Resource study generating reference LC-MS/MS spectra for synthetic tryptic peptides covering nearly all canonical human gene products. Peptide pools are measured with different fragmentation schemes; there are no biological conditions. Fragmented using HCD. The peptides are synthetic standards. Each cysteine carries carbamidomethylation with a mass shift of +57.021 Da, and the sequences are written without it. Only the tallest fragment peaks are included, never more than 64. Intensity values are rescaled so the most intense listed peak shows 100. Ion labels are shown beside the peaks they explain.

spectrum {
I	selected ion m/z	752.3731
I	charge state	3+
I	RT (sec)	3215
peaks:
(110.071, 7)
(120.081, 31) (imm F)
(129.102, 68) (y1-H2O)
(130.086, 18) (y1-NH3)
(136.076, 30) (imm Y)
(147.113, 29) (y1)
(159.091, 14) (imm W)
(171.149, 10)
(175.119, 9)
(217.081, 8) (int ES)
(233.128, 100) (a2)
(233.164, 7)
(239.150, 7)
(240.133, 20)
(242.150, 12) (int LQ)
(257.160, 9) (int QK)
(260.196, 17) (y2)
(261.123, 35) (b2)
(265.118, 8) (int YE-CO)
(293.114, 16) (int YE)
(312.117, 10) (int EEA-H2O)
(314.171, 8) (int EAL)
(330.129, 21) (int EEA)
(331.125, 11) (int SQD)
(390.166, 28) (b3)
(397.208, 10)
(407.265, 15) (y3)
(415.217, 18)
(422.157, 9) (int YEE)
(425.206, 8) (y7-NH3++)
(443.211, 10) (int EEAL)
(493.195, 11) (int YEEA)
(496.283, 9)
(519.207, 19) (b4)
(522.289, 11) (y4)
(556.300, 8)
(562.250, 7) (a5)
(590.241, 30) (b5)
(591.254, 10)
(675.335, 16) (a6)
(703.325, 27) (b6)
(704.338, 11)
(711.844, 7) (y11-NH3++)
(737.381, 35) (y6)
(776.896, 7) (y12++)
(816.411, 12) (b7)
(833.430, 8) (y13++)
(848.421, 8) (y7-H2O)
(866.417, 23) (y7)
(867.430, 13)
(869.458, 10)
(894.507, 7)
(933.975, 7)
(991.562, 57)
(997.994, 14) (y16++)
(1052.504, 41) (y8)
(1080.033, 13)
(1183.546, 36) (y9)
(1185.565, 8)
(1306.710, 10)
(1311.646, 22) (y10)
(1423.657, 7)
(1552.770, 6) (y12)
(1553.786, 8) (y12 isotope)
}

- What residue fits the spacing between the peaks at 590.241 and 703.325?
  The residue mass of leucine or isoleucine (L/I) is 113.084, which matches the gap of 113.084.

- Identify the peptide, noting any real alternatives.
  PYEEALLQKMWESQDFLK
P(correct): 99%
Could also be: none in contention